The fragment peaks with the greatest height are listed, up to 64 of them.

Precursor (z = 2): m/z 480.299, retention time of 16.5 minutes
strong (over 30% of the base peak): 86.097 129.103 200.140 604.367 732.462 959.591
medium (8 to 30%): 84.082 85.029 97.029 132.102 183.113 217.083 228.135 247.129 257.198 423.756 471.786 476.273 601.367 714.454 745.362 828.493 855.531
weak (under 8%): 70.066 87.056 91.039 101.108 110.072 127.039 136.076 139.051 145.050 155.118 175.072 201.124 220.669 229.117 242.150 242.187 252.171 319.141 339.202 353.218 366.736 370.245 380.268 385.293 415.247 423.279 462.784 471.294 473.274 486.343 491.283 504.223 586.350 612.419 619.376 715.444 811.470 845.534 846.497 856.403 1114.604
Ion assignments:
mz,ion
132.102,y1 +L
247.129,y2 +D
476.273,y4 +KT
604.367,y5 +K
732.462,y6 +K
366.736,y6^2+
423.279,y7^2+ +L
228.135,b2 +NL
612.419,b5 +KKK
828.493,b7 +TD
229.117,y2-18
586.350,y5-18
714.454,y6-18
715.444,y6-17
339.202,b3-17
811.470,b7-17
87.056,a1
200.140,a2
471.294,precursor-18^2+
471.786,precursor-17^2+
959.591,precursor
217.083,int TD
242.187,int LK
257.198,int KK
385.293,int KKK
473.274,int KKTD
486.343,int KKKT
84.082,imm(K-17)
86.097,imm(L/I)
101.108,imm(K)
Sequence: NLKKKTDL (99%)
Molecular formula: C42H78N12O13; Theoretical neutral mass: 958.5811 Da; Matched intensity: 67%; Bond coverage: 7 of 7; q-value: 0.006; From protein: Abnormal spindle-like microcephaly-associated protein (ASPM, Q8IZT6); Protein positions: 635-642; Species: Homo sapiens; Measured neutral mass: 958.583 Da

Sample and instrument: Source organism: Homo sapiens. The sample: extract: MHC class I immunoprecipitated peptides. Which protease was used? None; the peptides were measured undigested. MS used: orbitrap.